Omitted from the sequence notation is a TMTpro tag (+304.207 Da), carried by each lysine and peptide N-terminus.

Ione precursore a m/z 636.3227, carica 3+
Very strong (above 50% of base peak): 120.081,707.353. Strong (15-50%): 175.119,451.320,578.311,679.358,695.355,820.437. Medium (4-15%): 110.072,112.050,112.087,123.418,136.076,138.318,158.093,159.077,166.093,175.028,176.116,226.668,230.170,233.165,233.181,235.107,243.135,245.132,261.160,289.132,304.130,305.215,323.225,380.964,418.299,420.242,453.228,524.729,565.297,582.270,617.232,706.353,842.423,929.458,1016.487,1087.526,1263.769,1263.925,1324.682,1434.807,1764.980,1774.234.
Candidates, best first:
* DTGELASSFLEFMR [99%]
Formula: C78[13C]7H132N18[15N]2O27S; Precursor error: -0.2 ppm; Bonds covered: 11 of 13; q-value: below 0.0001; Species: Homo sapiens; Measured neutral mass: 1905.946 Da; Order taken from the database: T2-G3, F12-M13
Fragment assignments: 175.119 (y1), 453.228 (y3), 582.270 (y4), 695.355 (y5), 842.423 (y6), 929.458 (y7), 1016.487 (y8), 1087.526 (y9), 420.242 (b1), 578.311 (b3), 707.353 (b4), 820.437 (b5), 158.093 (y1-17), 289.132 (y2-17), 679.358 (a4), 159.077 (internal TG), 233.165 (internal FL-28), 235.107 (internal SF), 243.135 (internal EL), 261.160 (internal FL), 112.087 (imm(R-17)), 120.081 (imm(F)), 305.215 (tag ion)

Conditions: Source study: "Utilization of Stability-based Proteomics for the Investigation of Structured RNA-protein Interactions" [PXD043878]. The sample originates from Homo sapiens. The sample: strain: LNCaP; material: nuclear lysate. The digestion used trypsin. Measured on Orbitrap Exploris 480 (HCD).